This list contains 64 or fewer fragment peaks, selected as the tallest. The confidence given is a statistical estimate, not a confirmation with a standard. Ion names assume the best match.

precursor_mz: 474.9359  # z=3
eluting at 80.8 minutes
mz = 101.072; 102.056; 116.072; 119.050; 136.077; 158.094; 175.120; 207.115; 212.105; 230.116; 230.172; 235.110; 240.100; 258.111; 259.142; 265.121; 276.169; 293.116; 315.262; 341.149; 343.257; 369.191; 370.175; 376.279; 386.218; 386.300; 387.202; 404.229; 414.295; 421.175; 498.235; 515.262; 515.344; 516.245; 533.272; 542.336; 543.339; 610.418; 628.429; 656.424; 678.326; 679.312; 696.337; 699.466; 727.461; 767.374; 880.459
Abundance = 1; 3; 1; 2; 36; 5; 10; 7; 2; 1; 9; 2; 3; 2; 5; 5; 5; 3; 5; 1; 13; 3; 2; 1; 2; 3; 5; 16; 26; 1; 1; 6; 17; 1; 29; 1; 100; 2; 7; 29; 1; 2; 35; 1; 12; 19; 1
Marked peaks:
ion	m/z
immonium Q	101.072
immonium E	102.056
immonium Y	136.077
y1-NH3	158.094
y1	175.120
internal-AY-CO	207.115
internal-QT-H2O	212.105
internal-QT	230.116
tag ion	230.172
internal-AY	235.110
internal-EQ-H2O	240.100
internal-EQ	258.111
y2-NH3	259.142
internal-YE-CO	265.121
y2	276.169
internal-YE	293.116
a1	315.262
b1	343.257
y3-H2O	386.218
a2	386.300
y3-NH3	387.202
y3	404.229
b2	414.295
internal-YEQ	421.175
y4-H2O	515.262
a3	515.344
y4-NH3	516.245
y4	533.272
b3	543.339
a4	628.429
b4	656.424
y5-H2O	678.326
y5-NH3	679.312
y5	696.337
a5	699.466
b5	727.461
y6	767.374
y7	880.459
Putative peptide: (tmt)-LAEIAYEQTR
Chance of being right: 99%
Modifications: a TMT 6/10/11-plex tag on the N-terminus
Formula: C60[13C]4H104N15[15N]O20
Mass error: +9.9 ppm
Cleavages seen: 9 of 9
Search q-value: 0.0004
Protein match: Outer membrane efflux protein (Dhaf_4480, B8FWI3)
Protein's organism: Desulfitobacterium hafniense
Neutral mass: 1421.786 Da
Order not shown by the fragments: none

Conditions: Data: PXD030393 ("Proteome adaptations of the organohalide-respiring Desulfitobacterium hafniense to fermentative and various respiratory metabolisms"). Organism of origin: Desulfitobacterium hafniense DCB-2. Recorded for this sample: strain: DCB-2; material: cells; extract: OFF-Gel peptide fraction; fraction: 02. The proteins were cleaved with trypsin. Fragmentation: HCD; instrument: Orbitrap Fusion Lumos.